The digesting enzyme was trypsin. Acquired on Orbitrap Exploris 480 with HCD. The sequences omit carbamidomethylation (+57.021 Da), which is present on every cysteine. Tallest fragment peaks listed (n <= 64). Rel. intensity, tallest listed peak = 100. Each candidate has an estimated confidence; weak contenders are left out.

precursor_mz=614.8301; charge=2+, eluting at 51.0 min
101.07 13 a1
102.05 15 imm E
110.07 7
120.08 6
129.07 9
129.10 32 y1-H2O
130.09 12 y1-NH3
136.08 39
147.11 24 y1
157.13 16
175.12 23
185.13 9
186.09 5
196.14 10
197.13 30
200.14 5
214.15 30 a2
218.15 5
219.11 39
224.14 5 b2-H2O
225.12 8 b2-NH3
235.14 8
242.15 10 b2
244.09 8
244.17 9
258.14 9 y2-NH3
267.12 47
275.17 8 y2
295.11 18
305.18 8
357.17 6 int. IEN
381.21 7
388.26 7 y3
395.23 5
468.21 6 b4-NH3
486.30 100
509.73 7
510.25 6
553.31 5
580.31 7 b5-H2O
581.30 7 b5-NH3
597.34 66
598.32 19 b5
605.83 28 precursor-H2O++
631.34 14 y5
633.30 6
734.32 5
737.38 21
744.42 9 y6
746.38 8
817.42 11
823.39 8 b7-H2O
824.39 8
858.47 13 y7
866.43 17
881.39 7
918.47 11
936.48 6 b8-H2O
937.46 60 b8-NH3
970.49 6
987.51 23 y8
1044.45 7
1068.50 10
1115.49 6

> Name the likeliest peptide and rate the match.
QIENLNELQK, confident, 99%

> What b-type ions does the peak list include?
b2 and b5.